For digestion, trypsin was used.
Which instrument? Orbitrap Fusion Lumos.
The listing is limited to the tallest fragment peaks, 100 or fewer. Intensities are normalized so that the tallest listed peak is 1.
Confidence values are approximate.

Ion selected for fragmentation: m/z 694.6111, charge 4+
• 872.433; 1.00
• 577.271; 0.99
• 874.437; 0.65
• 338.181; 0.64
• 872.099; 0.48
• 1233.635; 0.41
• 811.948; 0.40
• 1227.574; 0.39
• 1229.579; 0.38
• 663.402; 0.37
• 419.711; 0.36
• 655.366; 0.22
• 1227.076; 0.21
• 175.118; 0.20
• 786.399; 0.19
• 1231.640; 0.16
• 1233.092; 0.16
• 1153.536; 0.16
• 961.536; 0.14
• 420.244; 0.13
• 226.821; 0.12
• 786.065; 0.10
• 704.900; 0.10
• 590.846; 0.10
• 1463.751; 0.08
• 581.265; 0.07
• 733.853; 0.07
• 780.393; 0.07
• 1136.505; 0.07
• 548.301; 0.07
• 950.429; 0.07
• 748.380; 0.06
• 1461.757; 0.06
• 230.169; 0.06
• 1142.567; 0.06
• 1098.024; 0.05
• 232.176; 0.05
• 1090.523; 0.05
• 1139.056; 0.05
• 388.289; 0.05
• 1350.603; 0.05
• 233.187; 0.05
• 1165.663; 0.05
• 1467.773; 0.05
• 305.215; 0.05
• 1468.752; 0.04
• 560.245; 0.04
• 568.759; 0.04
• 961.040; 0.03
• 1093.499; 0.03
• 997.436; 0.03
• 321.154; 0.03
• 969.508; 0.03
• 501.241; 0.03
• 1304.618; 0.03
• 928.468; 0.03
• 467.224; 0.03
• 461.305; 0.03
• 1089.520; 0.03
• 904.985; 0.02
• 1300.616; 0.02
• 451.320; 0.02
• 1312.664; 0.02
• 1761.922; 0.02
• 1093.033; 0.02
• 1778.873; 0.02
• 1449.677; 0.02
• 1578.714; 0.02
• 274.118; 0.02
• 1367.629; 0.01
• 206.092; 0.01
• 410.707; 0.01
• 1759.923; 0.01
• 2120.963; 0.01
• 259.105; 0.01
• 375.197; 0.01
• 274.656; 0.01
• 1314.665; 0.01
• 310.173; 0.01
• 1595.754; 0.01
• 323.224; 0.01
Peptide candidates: {"(+304.21)-DQAEK(+304.21)EVVDWETRNEYR": "high, 99%"}
Modifications: a TMTpro tag on the N-terminus and a TMTpro tag on K5 | Chemical formula: C108[13C]14H189N29[15N]4O40 | Monoisotopic mass: 2774.4121 Da | Mass error: +1.2 ppm | Intensity explained: 43% | Bonds covered: 13 of 16 | Precursor neutral mass: 2774.415 Da | Stretches of unproven order: A3-E4, V8-D9, T12-R13
Matched peaks:
y8^2: 577.27
y2: 338.18
b9^2: 811.95
y6^2: 419.71
b6^2: 655.37
y1: 175.12
y16^3 M+1: 786.40
y8: 1153.54
b1: 420.24
y16^3: 786.07
b7^2: 704.90
b5^2: 590.85
y4: 581.27
y11^2: 733.85
y8-NH3: 1136.51
b2: 548.30
y7-NH3: 950.43
b4: 748.38
y10-NH3: 1350.60
intact tag: 305.22
y8-NH3^2: 568.76
y2-NH3: 321.15
b11^2: 969.51
int. ETRN: 501.24
y3: 467.22
b10^2: 904.99
y11-NH3: 1449.68
y12-NH3: 1578.71
y10: 1367.63
y6-H2O^2: 410.71
y12: 1595.75